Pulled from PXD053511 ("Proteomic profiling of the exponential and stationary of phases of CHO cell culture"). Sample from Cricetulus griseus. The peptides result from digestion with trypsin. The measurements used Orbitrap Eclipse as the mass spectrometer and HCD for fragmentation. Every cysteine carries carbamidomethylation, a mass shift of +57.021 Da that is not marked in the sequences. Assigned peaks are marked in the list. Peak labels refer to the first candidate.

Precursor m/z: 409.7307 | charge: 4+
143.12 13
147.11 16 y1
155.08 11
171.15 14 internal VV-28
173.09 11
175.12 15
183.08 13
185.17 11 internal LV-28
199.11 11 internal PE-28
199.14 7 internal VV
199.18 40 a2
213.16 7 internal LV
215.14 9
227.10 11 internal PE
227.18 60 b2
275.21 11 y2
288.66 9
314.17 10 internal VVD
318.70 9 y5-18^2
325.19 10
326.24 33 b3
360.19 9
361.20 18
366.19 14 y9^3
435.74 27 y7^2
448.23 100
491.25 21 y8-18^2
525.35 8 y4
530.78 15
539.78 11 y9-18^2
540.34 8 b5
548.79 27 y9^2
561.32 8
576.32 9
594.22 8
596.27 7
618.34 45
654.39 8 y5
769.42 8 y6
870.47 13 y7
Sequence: LLVVDPETDEHLKK
Certainty: high, 99%
Alternative assignments: none close
Molecular formula: C73H122N18O24; Error: +3.5 ppm; Source protein: Na(+)/H(+) exchange regulatory cofactor NHE-RF (Slc9a3r1, G3GTH2); Protein positions: 88-101; Protein's organism: Cricetulus griseus; Order not shown by the fragments: V4-D5, P6-E7, H11-L12